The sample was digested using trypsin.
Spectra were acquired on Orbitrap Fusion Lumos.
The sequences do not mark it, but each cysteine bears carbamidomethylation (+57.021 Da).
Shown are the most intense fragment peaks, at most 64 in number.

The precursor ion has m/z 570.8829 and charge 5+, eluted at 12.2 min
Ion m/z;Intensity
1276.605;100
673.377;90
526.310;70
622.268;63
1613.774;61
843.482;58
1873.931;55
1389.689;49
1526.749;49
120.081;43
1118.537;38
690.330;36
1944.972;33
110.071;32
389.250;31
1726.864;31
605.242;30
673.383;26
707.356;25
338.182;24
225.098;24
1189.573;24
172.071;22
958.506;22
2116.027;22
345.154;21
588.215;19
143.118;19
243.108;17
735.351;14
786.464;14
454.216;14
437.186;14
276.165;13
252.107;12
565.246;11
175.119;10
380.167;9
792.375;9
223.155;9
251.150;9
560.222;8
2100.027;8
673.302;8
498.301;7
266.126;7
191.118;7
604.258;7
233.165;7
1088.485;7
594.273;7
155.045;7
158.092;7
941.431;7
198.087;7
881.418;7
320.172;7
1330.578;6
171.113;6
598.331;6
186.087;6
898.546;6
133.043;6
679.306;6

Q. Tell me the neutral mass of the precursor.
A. It is 2849.378 Da, since (m/z − 1.00728) × 5 gives that value.

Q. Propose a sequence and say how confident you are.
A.
* GAHNGQGLGNAFLSHISACDGIFHLTR, high, 99%

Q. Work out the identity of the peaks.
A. {"y1": 175.119, "y2": 276.165, "y3": 389.250, "y4": 526.310, "y5": 673.377, "y6": 786.464, "y7": 843.482, "y8": 958.506, "y8^3": 320.172, "y9": 1118.537, "y10": 1189.573, "y11": 1276.605, "y12": 1389.689, "y13": 1526.749, "y14": 1613.774, "y15": 1726.864, "y16": 1873.931, "y17": 1944.972, "y19": 2116.027, "b3": 266.126, "b4": 380.167, "b5": 437.186, "b6": 565.246, "b7": 622.268, "b8": 735.351, "b9": 792.375, "y1-NH3": 158.092, "b7-H2O": 604.258, "b7-NH3": 605.242, "a7": 594.273, "a8": 707.356, "int GL-CO": 143.118, "int GL": 171.113, "int NG": 172.071, "int GQ": 186.087, "int HI-CO": 223.155, "int SH": 225.098, "int GQG": 243.108, "int HI": 251.150, "int HN": 252.107, "int LSH": 338.182, "imm. H": 110.071, "imm. F": 120.081, "imm. C(cam)": 133.043}

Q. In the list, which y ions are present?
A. y1, y2, y3, y4, y5, y6, y7, y8, y9, y10, y11, y12, y13, y14, y15, y16, y17 and y19.

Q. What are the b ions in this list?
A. b3, b4, b5, b6, b7, b8 and b9.

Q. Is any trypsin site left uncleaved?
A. The peptide contains none.

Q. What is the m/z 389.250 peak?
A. The ion y3 gives the peak at m/z 389.250; it corresponds to the last 3 residues (LTR), charge 1+.